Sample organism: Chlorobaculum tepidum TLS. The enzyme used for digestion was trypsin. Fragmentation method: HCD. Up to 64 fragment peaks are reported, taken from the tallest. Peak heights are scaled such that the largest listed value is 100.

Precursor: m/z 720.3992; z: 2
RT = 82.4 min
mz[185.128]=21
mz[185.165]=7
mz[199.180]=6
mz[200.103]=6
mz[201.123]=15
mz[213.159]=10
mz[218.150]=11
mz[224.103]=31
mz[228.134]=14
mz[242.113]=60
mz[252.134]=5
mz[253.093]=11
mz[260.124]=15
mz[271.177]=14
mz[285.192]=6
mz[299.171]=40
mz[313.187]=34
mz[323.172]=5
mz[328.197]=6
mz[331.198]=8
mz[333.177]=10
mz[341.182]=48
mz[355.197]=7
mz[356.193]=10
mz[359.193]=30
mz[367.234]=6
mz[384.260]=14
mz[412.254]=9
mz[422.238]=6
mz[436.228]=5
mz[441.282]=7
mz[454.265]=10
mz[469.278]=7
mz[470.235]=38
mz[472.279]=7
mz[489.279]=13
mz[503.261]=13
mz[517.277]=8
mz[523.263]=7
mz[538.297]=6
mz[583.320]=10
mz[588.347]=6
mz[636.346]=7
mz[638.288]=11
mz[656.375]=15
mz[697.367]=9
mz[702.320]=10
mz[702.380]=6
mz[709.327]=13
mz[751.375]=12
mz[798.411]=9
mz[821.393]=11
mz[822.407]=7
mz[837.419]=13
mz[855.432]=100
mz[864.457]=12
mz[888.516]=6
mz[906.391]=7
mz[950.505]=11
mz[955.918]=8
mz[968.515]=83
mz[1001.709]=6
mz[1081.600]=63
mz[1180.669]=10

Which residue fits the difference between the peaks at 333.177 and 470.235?
Delta = 137.058; match: histidine (H) (residue mass 137.059).

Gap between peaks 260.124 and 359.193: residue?
A gap of 99.069 fits valine (V), residue mass 99.068.

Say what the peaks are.
218.150 is y2; 333.177 is y3; 470.235 is y4; 583.320 is y5; 697.367 is y6; 798.411 is y7; 855.432 is y8; 968.515 is y9; 1081.600 is y10; 1180.669 is y11; 260.124 is b3; 359.193 is b4; 472.279 is b5; 201.123 is y2-17; 837.419 is y8-18; 950.505 is y9-18; 242.113 is b3-18; 341.182 is b4-18; 454.265 is b5-18; 331.198 is a4; 185.165 is int(VI-28); 213.159 is int(VI); 228.134 is int(NL); 253.093 is int(HD)

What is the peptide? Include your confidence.
ASTVILGTNLHDAK
Certainty: near certain

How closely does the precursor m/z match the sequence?
Using the theoretical m/z of 720.3963, one obtains an error of +4.1 ppm.

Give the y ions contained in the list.
y2, y3, y4, y5, y6, y7, y8, y9, y10 and y11.

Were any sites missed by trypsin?
Zero.